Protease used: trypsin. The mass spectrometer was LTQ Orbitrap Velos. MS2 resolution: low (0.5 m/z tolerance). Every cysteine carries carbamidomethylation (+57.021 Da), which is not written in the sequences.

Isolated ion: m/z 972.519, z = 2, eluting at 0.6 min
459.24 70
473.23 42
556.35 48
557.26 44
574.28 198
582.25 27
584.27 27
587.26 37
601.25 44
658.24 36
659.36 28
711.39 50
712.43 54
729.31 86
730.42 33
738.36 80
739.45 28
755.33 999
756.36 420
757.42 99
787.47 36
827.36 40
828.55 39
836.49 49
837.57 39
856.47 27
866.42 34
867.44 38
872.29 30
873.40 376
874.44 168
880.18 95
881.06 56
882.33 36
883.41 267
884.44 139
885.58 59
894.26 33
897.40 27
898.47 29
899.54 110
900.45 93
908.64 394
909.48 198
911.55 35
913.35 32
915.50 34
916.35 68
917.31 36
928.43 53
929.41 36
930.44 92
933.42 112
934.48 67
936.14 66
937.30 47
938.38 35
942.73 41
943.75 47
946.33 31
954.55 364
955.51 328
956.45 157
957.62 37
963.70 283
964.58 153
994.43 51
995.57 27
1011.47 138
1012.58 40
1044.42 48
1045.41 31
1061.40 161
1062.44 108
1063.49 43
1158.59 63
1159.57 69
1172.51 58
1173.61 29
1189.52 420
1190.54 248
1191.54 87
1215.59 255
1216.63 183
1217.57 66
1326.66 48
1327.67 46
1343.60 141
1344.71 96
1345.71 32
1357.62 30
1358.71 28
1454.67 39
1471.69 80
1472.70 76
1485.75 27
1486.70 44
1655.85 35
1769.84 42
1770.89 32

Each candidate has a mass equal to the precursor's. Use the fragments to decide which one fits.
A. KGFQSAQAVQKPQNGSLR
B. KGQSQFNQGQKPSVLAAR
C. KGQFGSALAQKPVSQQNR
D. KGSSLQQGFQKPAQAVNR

D: KGSSLQQGFQKPAQAVNR.

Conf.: 99%
What each peak is:
  459.24 y4
  587.26 y5
  658.24 y6
  755.33 y7
  883.41 y8
  1011.47 y9
  1158.59 y10
  1215.59 y11
  1343.60 y12
  1471.69 y13
  836.49 y15++
  880.18 y16++
  908.64 y17++
  473.23 b5
  601.25 b6
  729.31 b7
  933.42 b9
  1061.40 b10
  1189.52 b11
  1357.62 b13
  1485.75 b14
  1655.85 b16
  1769.84 b17
  738.36 y7-NH3
  866.42 y8-NH3
  994.43 y9-NH3
  1326.66 y12-NH3
  1454.67 y13-NH3
  899.54 y17-H2O++
  584.27 b6-NH3
  711.39 b7-H2O
  916.35 b9-NH3
  1044.42 b10-NH3
  1172.51 b11-NH3
  963.70 parent-H2O++
  730.42 b7 13C
  739.45 y7-NH3 13C
  756.36 y7 13C
  884.44 y8 13C
  917.31 b9-NH3 13C
  934.48 b9 13C
  995.57 y9-NH3 13C
  1012.58 y9 13C
  1045.41 b10-NH3 13C
  1062.44 b10 13C
  1173.61 b11-NH3 13C
  1190.54 b11 13C
  1216.63 y11 13C
  1327.67 y12-NH3 13C
  1344.71 y12 13C
  1358.71 b13 13C
  1472.70 y13 13C
  1770.89 b17 13C